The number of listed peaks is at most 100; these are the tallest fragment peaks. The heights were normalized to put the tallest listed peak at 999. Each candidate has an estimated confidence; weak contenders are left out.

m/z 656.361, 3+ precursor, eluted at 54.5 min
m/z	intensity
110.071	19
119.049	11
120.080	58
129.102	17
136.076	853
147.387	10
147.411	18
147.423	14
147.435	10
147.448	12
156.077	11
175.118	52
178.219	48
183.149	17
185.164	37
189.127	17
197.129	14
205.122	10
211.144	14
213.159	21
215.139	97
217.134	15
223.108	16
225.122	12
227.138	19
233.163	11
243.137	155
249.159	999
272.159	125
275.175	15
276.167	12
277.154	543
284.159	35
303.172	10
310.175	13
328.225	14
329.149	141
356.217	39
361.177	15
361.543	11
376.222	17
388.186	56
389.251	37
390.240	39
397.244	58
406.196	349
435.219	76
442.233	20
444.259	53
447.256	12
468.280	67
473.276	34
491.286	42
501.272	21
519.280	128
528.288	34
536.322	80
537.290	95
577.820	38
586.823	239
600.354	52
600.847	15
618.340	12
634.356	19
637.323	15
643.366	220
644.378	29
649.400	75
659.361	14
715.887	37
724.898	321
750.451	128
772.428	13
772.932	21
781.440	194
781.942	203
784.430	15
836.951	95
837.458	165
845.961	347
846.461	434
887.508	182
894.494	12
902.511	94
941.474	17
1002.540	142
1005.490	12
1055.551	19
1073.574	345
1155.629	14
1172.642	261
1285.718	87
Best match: YLELYIVADHTLFLTR 0.99
Elemental formula: C94H143N21O25; Explained intensity: 87%; Cleavages seen: 15 of 15; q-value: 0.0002; Measured neutral mass: 1966.061 Da; Stretches of unproven order: none
Peak assignments:
* 110.071 = immonium H
* 120.080 = immonium F
* 136.076 = immonium Y
* 175.118 = y1
* 185.164 = int(IV-CO)
* 197.129 = int(TL-H2O)
* 213.159 = int(IV)
* 215.139 = int(TL)
* 225.122 = int(LE-H2O)
* 243.137 = int(LE)
* 249.159 = a2
* 276.167 = y2
* 277.154 = b2
* 356.217 = int(LEL)
* 376.222 = int(YIV)
* 388.186 = b3-H2O
* 389.251 = y3
* 390.240 = int(LYI)
* 406.196 = b3
* 444.259 = y7 2+
* 447.256 = int(YIVA)
* 491.286 = a4
* 501.272 = b4-H2O
* 519.280 = b4
* 528.288 = y9-H2O 2+
* 536.322 = y4
* 537.290 = y9 2+
* 577.820 = y10-H2O 2+
* 586.823 = y10 2+
* 634.356 = y11-H2O 2+
* 643.366 = y11 2+
* 649.400 = y5
* 715.887 = y12-H2O 2+
* 724.898 = y12 2+
* 750.451 = y6
* 772.428 = y13-H2O 2+
* 772.932 = y13-NH3 2+
* 781.440 = y13 2+
* 781.942 = y13 2+ isotope
* 836.951 = y14-H2O 2+
* 837.458 = b14-H2O 2+
* 845.961 = y14 2+
* 846.461 = b14 2+
* 887.508 = y7
* 894.494 = b7
* 902.511 = y15 2+
* 1002.540 = y8
* 1055.551 = y9-H2O
* 1073.574 = y9
* 1172.642 = y10
* 1285.718 = y11

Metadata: Spectra were recorded on Orbitrap Fusion ETD using HCD fragmentation. Source: synthetic peptides.